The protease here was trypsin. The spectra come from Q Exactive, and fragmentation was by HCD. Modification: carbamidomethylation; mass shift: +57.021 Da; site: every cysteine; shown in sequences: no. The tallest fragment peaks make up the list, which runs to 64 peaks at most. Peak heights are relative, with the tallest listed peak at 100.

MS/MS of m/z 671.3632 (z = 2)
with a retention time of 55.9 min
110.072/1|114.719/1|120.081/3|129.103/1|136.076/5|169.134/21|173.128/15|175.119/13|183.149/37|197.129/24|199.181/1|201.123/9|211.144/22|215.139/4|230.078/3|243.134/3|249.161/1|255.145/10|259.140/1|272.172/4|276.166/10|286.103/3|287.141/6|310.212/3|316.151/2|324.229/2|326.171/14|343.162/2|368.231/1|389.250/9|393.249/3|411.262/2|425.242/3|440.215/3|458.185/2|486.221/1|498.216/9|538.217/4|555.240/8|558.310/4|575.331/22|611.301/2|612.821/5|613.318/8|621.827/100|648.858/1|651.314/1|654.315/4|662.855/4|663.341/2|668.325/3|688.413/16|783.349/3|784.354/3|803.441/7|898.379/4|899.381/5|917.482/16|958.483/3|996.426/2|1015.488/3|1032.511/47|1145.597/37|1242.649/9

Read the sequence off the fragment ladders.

The 2+ precursor at m/z 671.3632 corresponds to a neutral mass of 1340.712 Da.

y series, read from the C-terminus, beginning at water plus a proton (19.018):
y1 175.119: +156.101 = R
y2 276.166: +101.047 = T
y3 389.250: +113.084 = L/I
y4 575.331: +186.081 = W
y5 688.413: +113.082 = L/I
y6 803.441: +115.028 = D
y7 917.482: +114.041 = N
y8 1032.511: +115.029 = D
y9 1145.597: +113.086 = L/I
y10 1242.649: +97.052 = P
The whole peptide (MH+) lies 99.07 above the last y ion, matching V

b fragments, read from the N-terminus, starting with one proton (1.007):
b2 197.129: +196.122 = tentatively P + V, order unknown
b3 310.212: +113.083 = L/I
b4 425.242: +115.030 = D
b6 654.315: +229.073 = tentatively D + N, order unknown

Calculated mass 1340.709 Da; matched peptide VPLDNDIWLTR. The steps do not tell L from I, so the letters chosen there are not shown by the ladders.

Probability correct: 99%
Annotated peaks: y10^2+ at 621.827, y8 at 1032.511, int PL-CO at 183.149, y9 at 1145.597, b2 at 197.129, y4 at 575.331, int PL at 211.144, a2 at 169.134, y5 at 688.413, y7 at 917.482, int PLD at 326.171, y1 at 175.119, y2 at 276.166, y3 at 389.250, y10 at 1242.649, int PLDND at 555.240, y10-NH3^2+ at 613.318, y6 at 803.441, y10-H2O^2+ at 612.821, parent-NH3^2+ at 662.855, b6 at 654.315, int LT at 215.139, int PLDN at 440.215, b3 at 310.212, b4 at 425.242, y8-NH3 at 1015.488, int PLDNDI at 668.325, int DN at 230.078, int LDN at 343.162, int LDND at 458.185, y2-NH3 at 259.140